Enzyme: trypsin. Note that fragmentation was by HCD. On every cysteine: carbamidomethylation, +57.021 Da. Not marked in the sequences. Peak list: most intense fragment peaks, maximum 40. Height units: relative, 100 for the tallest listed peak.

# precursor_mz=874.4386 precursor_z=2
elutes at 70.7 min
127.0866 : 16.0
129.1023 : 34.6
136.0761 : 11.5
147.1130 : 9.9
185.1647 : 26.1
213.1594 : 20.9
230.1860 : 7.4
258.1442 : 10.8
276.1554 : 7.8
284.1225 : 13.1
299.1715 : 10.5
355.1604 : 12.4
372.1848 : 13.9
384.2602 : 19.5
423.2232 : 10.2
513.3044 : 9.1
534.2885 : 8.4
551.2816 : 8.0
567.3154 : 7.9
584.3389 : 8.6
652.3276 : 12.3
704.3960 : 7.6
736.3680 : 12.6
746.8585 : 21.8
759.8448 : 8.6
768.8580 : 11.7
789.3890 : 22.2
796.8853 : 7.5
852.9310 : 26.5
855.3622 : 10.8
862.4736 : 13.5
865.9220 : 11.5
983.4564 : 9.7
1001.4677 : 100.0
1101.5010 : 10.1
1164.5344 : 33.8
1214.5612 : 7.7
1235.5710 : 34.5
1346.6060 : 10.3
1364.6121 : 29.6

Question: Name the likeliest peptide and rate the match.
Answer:
#1 [Carbamyl]-IVKEAYPDHTQFEK - 0.99

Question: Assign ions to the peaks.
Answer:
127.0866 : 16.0 unassigned
129.1023 : 34.6 a1
136.0761 : 11.5 imm(Y)
147.1130 : 9.9 y1
185.1647 : 26.1 unassigned
213.1594 : 20.9 unassigned
230.1860 : 7.4 unassigned
258.1442 : 10.8 y2-H2O
276.1554 : 7.8 y2
284.1225 : 13.1 unassigned
299.1715 : 10.5 unassigned
355.1604 : 12.4 unassigned
372.1848 : 13.9 unassigned
384.2602 : 19.5 b3
423.2232 : 10.2 y3
513.3044 : 9.1 b4
534.2885 : 8.4 unassigned
551.2816 : 8.0 y4
567.3154 : 7.9 b5-NH3
584.3389 : 8.6 b5
652.3276 : 12.3 y5
704.3960 : 7.6 unassigned
736.3680 : 12.6 unassigned
746.8585 : 21.8 y12^2
759.8448 : 8.6 unassigned
768.8580 : 11.7 unassigned
789.3890 : 22.2 y6
796.8853 : 7.5 unassigned
852.9310 : 26.5 unassigned
855.3622 : 10.8 unassigned
862.4736 : 13.5 unassigned
865.9220 : 11.5 precursor-NH3^2
983.4564 : 9.7 y8-H2O
1001.4677 : 100.0 y8
1101.5010 : 10.1 unassigned
1164.5344 : 33.8 y9
1214.5612 : 7.7 unassigned
1235.5710 : 34.5 y10
1346.6060 : 10.3 y11-H2O
1364.6121 : 29.6 y11

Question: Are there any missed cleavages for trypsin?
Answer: Number missed: 1, directly after K3.